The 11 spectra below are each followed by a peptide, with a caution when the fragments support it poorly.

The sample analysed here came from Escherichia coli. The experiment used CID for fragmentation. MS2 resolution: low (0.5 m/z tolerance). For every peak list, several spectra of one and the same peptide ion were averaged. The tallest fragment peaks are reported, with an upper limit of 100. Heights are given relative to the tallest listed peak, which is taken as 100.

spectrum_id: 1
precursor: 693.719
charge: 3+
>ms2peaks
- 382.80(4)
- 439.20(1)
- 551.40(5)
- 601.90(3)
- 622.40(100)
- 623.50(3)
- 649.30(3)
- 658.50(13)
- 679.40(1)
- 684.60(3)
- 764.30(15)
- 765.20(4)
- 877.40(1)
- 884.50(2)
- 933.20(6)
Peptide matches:
1. LTPPAGKPMPIVIPSYNGAR (prob. 0.60)
Assigned peaks: y7^2 at 382.80; b12^2 at 601.90; y18^3 at 622.40; b13^2 at 658.50; y7 at 764.30; y7 iso1 at 765.20; y8 at 877.40; y18^2 at 933.20

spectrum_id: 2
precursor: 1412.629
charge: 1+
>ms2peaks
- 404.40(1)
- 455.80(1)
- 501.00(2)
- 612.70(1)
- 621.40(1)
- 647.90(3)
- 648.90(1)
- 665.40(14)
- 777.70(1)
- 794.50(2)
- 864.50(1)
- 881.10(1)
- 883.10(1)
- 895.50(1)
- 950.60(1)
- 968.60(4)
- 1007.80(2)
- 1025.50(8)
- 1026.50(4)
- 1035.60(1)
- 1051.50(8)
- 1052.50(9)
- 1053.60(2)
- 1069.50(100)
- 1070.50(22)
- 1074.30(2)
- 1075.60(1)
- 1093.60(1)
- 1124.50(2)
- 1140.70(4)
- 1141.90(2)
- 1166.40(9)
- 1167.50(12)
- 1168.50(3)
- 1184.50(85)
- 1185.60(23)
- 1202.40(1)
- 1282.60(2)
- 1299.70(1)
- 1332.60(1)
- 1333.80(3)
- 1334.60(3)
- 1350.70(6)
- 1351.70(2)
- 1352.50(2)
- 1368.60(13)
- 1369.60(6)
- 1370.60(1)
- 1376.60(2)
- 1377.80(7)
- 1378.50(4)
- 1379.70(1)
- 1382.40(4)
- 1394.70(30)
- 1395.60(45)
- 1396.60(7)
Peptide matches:
1. LDDTSSEFNTQR (prob. 0.99)
Calculated monoisotopic mass: 1411.6216 Da
Species: Escherichia coli
Assigned peaks: y5 at 665.40; y6 at 794.50; y9-17 at 1052.50; y9-17 iso1 at 1053.60; y9 at 1069.50; y9 iso1 at 1070.50; y10-18 at 1166.40; y10-17 at 1167.50; y10-17 iso1 at 1168.50; y10 at 1184.50; y10 iso1 at 1185.60; p-18 at 1394.70; p-17 at 1395.60

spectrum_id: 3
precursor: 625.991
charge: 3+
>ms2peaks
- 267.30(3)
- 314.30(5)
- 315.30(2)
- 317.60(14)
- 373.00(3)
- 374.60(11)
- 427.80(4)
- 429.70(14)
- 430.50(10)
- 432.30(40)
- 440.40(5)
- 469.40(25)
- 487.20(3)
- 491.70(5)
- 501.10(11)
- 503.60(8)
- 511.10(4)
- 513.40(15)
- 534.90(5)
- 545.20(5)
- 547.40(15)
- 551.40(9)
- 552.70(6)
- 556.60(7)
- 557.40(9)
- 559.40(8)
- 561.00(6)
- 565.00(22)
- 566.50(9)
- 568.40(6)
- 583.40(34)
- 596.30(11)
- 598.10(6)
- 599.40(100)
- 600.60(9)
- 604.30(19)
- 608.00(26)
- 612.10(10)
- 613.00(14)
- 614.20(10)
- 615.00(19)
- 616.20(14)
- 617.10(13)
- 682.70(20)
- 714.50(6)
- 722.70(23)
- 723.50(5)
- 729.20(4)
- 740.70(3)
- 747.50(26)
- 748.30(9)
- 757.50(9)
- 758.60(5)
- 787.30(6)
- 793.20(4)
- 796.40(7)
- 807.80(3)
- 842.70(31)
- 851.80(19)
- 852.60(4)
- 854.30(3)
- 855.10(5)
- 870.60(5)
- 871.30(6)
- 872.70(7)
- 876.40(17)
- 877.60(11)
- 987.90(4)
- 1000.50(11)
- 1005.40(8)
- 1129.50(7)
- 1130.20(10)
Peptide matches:
1. KRLDMLNEELSDKER (prob. 0.99)
Calculated monoisotopic mass: 1874.9520 Da
Species: Escherichia coli
Assigned peaks: b2-18 at 267.30; y3 at 432.30; b8^2 at 501.10; y8^2 at 503.60; b4 at 513.40; y4 at 547.40; y14^3 at 583.40; y10-18^2 at 608.00; b10-18^2 at 613.00; y11^2 at 682.70; y6 at 747.50; b6 at 757.50; b6 iso1 at 758.60; y13^2 at 796.40; b14-18^2 at 842.70; b14^2 at 851.80; y7 at 876.40; y7 iso1 at 877.60; b8 at 1000.50; y8 at 1005.40; b9 at 1129.50

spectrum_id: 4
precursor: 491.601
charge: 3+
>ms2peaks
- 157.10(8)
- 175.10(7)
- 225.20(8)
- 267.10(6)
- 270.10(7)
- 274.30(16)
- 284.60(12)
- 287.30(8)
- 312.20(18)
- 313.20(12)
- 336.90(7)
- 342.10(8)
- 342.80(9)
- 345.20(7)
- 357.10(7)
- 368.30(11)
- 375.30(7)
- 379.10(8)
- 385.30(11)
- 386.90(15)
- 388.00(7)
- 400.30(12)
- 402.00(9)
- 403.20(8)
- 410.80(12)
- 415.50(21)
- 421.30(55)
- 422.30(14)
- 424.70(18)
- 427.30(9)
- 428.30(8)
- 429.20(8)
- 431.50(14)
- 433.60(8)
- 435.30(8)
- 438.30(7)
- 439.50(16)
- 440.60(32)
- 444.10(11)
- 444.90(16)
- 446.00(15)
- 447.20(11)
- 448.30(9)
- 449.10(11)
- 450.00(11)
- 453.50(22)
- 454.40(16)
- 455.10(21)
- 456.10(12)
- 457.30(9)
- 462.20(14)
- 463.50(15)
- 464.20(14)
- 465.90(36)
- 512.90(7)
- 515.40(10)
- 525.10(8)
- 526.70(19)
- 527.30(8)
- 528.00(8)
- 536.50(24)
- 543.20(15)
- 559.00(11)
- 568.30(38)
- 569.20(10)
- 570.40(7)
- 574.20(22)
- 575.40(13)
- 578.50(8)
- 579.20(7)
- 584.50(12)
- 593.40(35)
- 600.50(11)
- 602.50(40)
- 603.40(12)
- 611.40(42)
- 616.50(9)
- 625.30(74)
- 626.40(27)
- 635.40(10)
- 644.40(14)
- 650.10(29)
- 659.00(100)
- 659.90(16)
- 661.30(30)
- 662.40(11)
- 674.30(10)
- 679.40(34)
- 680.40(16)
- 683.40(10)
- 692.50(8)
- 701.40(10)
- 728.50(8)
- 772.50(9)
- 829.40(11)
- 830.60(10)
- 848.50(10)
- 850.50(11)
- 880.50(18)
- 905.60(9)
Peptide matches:
1. GVISSVTGFGFFVR (prob. 0.99)
Calculated monoisotopic mass: 1471.7823 Da
Species: Escherichia coli
Assigned peaks: y1 at 175.10; b3 at 270.10; y2 at 274.30; b4 at 357.10; y7^2 at 415.50; y3 at 421.30; y3 iso1 at 422.30; b9^2 at 424.70; b10^2 at 453.50; y8^2 at 465.90; y9^2 or a6 at 515.40; b6 at 543.20; y10^2 at 559.00; y4 at 568.30; y4 iso1 at 569.20; b12^2 at 600.50; y11^2 at 602.50; y5 at 625.30; y5 iso1 at 626.40; b7 at 644.40; b13^2 or y12-18^2 at 650.10; y12^2 at 659.00; b8 at 701.40; y6 at 772.50; y7 at 829.40; b9 at 848.50; b10 at 905.60

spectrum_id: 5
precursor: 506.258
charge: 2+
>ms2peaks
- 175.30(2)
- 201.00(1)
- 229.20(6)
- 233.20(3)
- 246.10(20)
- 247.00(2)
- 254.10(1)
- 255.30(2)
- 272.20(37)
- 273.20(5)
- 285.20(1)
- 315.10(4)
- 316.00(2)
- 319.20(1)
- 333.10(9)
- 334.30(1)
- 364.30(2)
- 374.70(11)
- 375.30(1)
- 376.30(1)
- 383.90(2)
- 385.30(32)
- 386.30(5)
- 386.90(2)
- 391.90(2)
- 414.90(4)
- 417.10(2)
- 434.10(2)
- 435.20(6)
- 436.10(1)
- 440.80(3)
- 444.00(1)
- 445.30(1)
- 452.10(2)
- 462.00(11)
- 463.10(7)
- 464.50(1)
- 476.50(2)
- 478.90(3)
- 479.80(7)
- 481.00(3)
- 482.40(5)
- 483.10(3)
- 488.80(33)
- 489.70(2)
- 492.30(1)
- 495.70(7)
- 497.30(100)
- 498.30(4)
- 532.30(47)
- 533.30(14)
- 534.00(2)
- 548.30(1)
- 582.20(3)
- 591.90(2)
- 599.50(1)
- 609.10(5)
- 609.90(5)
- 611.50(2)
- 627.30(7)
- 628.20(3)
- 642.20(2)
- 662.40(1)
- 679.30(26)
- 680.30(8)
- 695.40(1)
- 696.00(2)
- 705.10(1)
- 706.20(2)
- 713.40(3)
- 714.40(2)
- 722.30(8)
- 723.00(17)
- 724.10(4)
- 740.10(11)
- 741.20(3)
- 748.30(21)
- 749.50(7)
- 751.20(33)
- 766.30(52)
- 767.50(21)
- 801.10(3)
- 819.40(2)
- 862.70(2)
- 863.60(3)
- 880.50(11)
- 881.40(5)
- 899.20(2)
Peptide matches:
1. MNSFFIPR (prob. 0.99)
Calculated monoisotopic mass: 1010.5008 Da
Species: Escherichia coli
Assigned peaks: b2 at 246.10; y2 at 272.20; b3-18 at 315.10; b3 at 333.10; y6-18^2 at 374.70; y3 at 385.30; y3 iso1 at 386.30; b4-18 at 462.00; p-18^2 at 497.30; y4 at 532.30; y4 iso1 at 533.30; b5 at 627.30; b5 iso1 at 628.20; y5 at 679.30; y5 iso1 at 680.30; b6-18 at 722.30; b6 at 740.10; b6 iso1 at 741.20; y6-18 at 748.30; y6 at 766.30; b7-18 at 819.40; y7 at 880.50; y7 iso1 at 881.40

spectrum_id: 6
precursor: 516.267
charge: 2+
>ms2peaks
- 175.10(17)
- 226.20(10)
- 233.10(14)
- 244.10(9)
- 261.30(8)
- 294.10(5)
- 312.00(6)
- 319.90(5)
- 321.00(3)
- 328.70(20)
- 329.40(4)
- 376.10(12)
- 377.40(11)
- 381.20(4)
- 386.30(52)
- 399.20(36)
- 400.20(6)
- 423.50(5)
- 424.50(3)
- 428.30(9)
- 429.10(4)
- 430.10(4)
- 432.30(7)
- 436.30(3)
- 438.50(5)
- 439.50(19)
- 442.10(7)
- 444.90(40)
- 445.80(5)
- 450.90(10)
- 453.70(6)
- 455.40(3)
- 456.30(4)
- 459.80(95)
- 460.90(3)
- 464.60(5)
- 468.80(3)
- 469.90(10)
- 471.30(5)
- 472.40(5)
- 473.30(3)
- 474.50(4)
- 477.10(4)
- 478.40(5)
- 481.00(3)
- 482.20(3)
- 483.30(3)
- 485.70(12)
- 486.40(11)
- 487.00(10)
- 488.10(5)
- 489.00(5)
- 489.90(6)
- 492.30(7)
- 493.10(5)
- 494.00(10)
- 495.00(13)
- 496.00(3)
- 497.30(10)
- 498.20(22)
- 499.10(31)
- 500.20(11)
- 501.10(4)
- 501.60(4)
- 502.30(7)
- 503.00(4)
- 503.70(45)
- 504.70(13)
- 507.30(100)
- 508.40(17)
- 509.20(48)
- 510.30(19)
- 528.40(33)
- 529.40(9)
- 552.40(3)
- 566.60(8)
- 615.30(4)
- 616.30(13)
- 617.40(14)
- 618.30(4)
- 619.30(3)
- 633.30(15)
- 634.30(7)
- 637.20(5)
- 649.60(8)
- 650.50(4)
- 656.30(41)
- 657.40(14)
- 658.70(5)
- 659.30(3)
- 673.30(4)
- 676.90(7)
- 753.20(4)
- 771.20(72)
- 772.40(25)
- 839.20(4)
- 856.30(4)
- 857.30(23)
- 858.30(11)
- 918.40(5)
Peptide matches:
1. IFDKESHR (prob. 0.99)
Calculated monoisotopic mass: 1030.5196 Da
Species: Escherichia coli
Assigned peaks: y1 at 175.10; a2 at 233.10; y2-18 at 294.10; y5^2 at 328.70; b3 at 376.10; y3-18 at 381.20; y6^2 at 386.30; y3 at 399.20; y3 iso1 at 400.20; y7^2 at 459.80; b4-18 at 486.40; p-18^2 at 507.30; y4 at 528.40; y4 iso1 at 529.40; b5-18 at 615.30; b5-17 at 616.30; b5 at 633.30; b5 iso1 at 634.30; y5 at 656.30; y5 iso1 at 657.40; y6 at 771.20; b7 at 857.30; b7 iso1 at 858.30; y7 at 918.40

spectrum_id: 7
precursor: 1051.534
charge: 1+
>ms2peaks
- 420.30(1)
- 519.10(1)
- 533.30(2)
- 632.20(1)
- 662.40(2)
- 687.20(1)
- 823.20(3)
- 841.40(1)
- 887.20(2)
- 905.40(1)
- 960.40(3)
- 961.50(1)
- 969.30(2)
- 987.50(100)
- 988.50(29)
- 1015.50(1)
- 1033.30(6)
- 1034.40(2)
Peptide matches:
1. M[+15.9949]LEEISSVK (prob. 0.90)
Calculated monoisotopic mass: 1050.5267 Da
Species: Escherichia coli
Assigned peaks: no assignments

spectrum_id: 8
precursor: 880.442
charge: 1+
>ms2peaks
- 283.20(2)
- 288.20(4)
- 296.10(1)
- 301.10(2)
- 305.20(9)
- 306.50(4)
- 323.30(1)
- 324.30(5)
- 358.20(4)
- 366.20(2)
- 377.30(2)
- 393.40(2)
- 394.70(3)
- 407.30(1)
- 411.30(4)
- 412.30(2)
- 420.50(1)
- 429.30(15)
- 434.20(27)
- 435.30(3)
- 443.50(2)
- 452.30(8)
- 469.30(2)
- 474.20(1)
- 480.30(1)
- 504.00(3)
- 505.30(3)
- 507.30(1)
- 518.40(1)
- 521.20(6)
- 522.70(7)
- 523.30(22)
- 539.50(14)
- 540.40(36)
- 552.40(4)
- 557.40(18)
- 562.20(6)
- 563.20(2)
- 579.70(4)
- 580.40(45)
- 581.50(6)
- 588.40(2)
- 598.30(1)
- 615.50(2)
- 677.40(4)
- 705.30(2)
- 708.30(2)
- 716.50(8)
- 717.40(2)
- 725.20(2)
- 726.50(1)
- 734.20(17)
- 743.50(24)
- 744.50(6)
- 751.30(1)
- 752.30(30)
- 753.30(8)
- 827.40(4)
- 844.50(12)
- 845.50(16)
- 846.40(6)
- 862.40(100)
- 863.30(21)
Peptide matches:
1. HWQAGPGK (prob. 0.99)
Calculated monoisotopic mass: 879.4351 Da
Species: Escherichia coli
Assigned peaks: y5 at 429.30; b3 at 452.30; b4-18 at 505.30; b4 at 523.30; y6-17 at 540.40; y6 at 557.40; b5 at 580.40; b5 iso1 at 581.50; b7-18 at 716.50; b7-18 iso1 at 717.40; y7 at 743.50; y7 iso1 at 744.50; p-18 at 862.40

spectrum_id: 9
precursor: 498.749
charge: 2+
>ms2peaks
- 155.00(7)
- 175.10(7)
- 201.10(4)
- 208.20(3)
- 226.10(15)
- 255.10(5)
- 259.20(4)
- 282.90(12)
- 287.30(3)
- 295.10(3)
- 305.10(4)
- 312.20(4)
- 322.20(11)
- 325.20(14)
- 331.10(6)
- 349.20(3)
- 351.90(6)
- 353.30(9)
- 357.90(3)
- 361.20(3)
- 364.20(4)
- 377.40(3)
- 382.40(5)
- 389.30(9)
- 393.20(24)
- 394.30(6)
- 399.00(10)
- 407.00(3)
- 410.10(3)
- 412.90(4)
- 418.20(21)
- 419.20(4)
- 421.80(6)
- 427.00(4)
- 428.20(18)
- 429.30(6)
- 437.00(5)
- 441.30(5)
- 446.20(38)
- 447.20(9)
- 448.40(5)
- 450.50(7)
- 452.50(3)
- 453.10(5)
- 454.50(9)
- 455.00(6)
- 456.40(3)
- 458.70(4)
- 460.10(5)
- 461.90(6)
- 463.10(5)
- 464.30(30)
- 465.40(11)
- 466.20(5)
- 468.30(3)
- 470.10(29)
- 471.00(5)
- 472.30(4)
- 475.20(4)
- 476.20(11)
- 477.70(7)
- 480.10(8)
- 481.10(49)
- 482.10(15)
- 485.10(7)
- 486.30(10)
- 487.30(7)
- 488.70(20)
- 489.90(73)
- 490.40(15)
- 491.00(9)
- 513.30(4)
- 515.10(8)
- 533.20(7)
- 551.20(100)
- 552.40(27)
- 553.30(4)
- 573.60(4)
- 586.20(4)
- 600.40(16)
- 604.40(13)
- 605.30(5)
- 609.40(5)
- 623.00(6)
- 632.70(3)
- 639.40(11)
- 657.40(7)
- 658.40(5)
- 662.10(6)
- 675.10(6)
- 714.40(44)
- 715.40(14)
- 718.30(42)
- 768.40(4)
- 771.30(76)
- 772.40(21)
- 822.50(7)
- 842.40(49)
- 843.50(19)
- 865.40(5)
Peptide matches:
1. GPAGYSAAFR (prob. 0.99)
Calculated monoisotopic mass: 995.4825 Da
Species: Escherichia coli
Assigned peaks: b2 at 155.00; y1 at 175.10; b3 at 226.10; a4 at 255.10; b4 at 282.90; y2 at 322.20; y3 at 393.20; y3 iso1 at 394.30; b5-18 at 428.20; b5-18 iso1 at 429.30; b5 at 446.20; b5 iso1 at 447.20; y4 at 464.30; y4 iso1 at 465.40; p-18^2 at 489.90; y5 at 551.20; b7-18 at 586.20; b7 at 604.40; b7 iso1 at 605.30; y6 at 714.40; y6 iso1 at 715.40; y7 at 771.30; y7 iso1 at 772.40; b9 at 822.50; y8 at 842.40; y8 iso1 at 843.50

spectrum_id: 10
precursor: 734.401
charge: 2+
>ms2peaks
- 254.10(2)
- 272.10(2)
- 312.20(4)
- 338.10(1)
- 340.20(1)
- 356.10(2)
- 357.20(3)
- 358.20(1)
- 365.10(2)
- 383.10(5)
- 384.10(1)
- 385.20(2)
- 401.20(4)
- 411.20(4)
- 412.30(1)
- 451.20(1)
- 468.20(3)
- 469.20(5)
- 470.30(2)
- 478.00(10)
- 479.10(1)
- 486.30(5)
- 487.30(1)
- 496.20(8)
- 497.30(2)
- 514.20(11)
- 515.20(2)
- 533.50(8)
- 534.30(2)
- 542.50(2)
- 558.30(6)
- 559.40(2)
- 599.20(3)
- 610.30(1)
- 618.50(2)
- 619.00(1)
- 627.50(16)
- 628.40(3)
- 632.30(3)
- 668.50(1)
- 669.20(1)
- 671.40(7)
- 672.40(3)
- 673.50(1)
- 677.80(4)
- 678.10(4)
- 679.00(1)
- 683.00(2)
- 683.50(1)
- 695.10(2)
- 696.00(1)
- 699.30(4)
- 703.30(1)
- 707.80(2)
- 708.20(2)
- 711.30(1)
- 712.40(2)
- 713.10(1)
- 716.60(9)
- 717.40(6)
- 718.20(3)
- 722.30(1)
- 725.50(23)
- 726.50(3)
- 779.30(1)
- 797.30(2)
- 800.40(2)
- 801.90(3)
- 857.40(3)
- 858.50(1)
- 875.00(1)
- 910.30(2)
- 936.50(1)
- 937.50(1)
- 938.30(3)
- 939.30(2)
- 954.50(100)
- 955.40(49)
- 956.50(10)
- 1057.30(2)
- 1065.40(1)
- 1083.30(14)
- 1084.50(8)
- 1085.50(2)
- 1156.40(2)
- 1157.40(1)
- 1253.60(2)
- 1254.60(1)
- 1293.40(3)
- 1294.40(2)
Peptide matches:
1. LTGLEPGELFVHR (prob. 0.99)
Calculated monoisotopic mass: 1466.7882 Da
Species: Escherichia coli
Assigned peaks: y2 at 312.20; a4 at 357.20; y3 at 411.20; y3 iso1 at 412.30; y8^2 at 478.00; a5 at 486.30; b5-18 at 496.20; b5-18 iso1 at 497.30; b5 at 514.20; b5 iso1 at 515.20; y9^2 at 542.50; y4 at 558.30; y4 iso1 at 559.40; y11^2 at 627.50; y5 at 671.40; y5 iso1 at 672.40; y12^2 at 677.80; p-18^2 at 725.50; b8 at 797.30; y7 at 857.40; y7 iso1 at 858.50; y8 at 954.50; y8 iso1 at 955.40

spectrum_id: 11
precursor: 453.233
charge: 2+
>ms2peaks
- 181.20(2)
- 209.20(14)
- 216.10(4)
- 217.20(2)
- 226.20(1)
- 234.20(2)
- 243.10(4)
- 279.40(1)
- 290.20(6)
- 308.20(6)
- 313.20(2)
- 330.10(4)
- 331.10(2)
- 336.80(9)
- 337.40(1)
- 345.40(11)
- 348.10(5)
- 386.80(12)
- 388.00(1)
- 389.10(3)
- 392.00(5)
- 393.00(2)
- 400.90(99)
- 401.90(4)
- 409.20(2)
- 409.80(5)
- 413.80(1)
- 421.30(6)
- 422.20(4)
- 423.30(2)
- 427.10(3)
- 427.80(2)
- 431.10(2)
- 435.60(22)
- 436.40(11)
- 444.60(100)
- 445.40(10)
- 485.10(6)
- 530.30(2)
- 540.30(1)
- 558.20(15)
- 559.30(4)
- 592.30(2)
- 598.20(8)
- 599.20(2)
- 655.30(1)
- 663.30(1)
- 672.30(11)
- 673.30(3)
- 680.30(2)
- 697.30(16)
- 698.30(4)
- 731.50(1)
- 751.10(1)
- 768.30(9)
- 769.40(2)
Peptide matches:
1. HAVIHNQS (prob. 0.99)
Calculated monoisotopic mass: 904.4515 Da
Species: Escherichia coli
Assigned peaks: b2 at 209.20; y2-18 at 216.10; y4^2 at 243.10; b3-18 at 290.20; b3 at 308.20; y3-18 at 330.10; b6^2 at 336.80; y3 at 348.10; b7^2 at 400.90; b4 at 421.30; p-18^2 at 444.60; y4 at 485.10; a5 at 530.30; b5 at 558.20; b5 iso1 at 559.30; y5 at 598.20; y5 iso1 at 599.20; b6 at 672.30; b6 iso1 at 673.30; y6 at 697.30; y6 iso1 at 698.30; y7 at 768.30; y7 iso1 at 769.40